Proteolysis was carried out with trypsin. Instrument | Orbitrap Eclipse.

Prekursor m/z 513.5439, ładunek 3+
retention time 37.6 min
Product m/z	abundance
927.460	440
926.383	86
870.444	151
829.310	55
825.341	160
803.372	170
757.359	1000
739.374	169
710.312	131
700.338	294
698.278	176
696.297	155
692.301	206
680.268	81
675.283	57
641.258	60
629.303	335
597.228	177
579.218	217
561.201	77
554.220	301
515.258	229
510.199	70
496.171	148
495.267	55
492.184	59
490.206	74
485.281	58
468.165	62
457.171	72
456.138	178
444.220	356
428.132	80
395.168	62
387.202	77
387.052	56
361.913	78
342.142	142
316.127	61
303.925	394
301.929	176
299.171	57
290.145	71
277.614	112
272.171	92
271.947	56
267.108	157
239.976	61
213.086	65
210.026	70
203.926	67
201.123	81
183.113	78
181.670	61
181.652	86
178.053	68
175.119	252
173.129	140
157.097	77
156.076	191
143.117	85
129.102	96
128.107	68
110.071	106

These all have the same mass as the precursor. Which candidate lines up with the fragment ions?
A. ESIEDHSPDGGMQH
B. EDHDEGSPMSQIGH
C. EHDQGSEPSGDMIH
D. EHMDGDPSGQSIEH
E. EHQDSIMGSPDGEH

Result: E, EHQDSIMGSPDGEH. The b and y ions that match come to 1 for A, 1 for B, 3 for C, 3 for D and 13 for E.

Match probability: 0.99
Assigned peaks: 554.220 y_5, 579.218 b_5-H2O, 692.301 b_6-H2O, 156.076 y_1, 597.228 b_5, 698.278 y_7, 267.108 b_2, 696.297 y_13-H2O^2, 342.142 y_3, 710.312 b_6, 277.614 y_5^2, 110.071 imm. H, 680.268 y_7-H2O, 457.171 y_4, 510.199 b_4, 395.168 b_3, 641.258 y_6, 492.184 b_4-H2O, 829.310 y_8
Likely co-fragmented peptide: VGLGANAGPDR [z=2] - 157.097 b_2, 175.119 y_1, 290.145 y_2, 387.202 y_3, 444.220 y_4, 515.258 y_5, 629.303 y_6, 700.338 y_7, 757.359 y_8, 870.444 y_9, 927.460 y_10